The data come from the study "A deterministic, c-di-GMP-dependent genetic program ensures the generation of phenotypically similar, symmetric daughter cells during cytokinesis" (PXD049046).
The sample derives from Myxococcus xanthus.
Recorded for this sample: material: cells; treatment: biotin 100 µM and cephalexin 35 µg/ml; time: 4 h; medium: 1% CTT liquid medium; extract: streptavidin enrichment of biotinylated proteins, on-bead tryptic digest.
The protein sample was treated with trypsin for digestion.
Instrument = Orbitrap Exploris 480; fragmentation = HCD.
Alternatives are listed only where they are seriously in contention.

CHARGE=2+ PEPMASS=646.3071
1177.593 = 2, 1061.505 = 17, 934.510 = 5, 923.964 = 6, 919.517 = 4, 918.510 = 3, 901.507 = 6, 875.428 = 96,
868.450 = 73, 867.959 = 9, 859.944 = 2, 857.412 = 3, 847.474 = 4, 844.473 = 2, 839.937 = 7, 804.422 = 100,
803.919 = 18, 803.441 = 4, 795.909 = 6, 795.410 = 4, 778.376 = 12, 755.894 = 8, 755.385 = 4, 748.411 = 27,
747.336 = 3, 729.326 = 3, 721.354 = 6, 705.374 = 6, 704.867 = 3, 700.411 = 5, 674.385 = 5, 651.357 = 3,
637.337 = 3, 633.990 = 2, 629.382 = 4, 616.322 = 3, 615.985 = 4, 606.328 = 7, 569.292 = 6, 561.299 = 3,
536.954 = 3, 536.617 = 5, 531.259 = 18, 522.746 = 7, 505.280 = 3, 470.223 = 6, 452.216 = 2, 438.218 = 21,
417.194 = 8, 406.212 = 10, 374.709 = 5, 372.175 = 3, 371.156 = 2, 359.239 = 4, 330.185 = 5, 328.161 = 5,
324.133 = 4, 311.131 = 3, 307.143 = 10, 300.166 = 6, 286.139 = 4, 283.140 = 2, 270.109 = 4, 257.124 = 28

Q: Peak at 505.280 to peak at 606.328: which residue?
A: Observed difference: 101.048. Matching residue: threonine (T). Residue mass: 101.048.

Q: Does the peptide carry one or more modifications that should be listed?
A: Yes, the peptide has carbamidomethylation on C10.

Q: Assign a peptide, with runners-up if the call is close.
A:
#1 MVWPGDTVVC[Carbamidomethyl]K 0.90

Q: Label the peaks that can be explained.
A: 270.109 is int. PGD; 307.143 is y2; 371.156 is int. PGDT; 406.212 is y3; 417.194 is b3; 438.218 is y8(2+); 470.223 is int. PGDTV; 505.280 is y4; 522.746 is y9-17(2+); 531.259 is y9(2+); 569.292 is int. PGDTVV; 606.328 is y5; 721.354 is y6; 778.376 is y7; 857.412 is y8-18; 875.428 is y8; 1061.505 is y9
Probable co-eluting peptide: VMVVVSDTGQGIPPEHLR (3+, m/z 645.34): 330.185 is b3; 651.357 is y5; 748.411 is y6; 918.510 is y8